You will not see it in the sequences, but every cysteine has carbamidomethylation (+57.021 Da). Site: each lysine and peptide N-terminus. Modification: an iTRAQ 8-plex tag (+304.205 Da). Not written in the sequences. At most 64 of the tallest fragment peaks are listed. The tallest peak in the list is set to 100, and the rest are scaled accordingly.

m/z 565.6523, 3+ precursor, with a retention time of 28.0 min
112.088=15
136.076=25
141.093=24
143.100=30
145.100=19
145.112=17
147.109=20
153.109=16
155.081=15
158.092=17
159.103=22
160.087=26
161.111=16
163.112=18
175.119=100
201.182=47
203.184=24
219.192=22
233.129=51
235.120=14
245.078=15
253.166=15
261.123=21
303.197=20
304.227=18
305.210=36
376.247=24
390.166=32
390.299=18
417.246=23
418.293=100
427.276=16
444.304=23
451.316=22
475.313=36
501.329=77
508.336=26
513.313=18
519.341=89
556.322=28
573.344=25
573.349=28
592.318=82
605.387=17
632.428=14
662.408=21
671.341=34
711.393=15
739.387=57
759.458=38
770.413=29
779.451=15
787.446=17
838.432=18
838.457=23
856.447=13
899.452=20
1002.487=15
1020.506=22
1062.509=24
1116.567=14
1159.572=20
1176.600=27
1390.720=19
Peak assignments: 112.088 -> immonium R-NH3, 136.076 -> immonium Y, 158.092 -> y1-NH3, 175.119 -> y1, 305.210 -> intact tag, 390.166 -> internal-PYE, 390.299 -> a1, 418.293 -> b1, 427.276 -> y3-NH3, 444.304 -> y3, 501.329 -> b2-H2O, 519.341 -> b2, 556.322 -> y4-NH3, 573.349 -> y4, 671.341 -> y5-NH3, 770.413 -> y6-NH3, 779.451 -> b4, 787.446 -> y6, 899.452 -> y7-NH3, 1062.509 -> y8-NH3, 1159.572 -> y9-NH3, 1176.600 -> y9
Proposed sequence: LTPYEVDELRR
Probability correct: 0.90
Other possibilities: -
Chemical formula: C68[13C]7H123N20[15N]O23
Theoretical neutral mass: 1693.9306 Da
Precursor error: +2.6 ppm
Bonds covered: 7 of 10
Order not shown by the fragments: P3-Y4, V6-D7, L9-R10
Probably co-isolated: ATDFVVPGPGK, charge 3, m/z 565.99; its peaks: 451.316 -> y1, 508.336 -> y2, 605.387 -> y3, 662.408 -> y4, 739.387 -> b4, 838.457 -> b5

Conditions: Sample species: Mus musculus. The sample: material: cultured fibroblast cells; time: 24 h treatment; medium: DMEM with 10% fetal bovine serum; mixed in run: normal NIH-3T3 and Ras-transformed NIH-3T3 cells treated with vehicle (DMSO), geldanamycin, PU-H71 or pochoxime A. Cleavage enzyme: trypsin. Tandem mass spectra were obtained on TripleTOF 5600.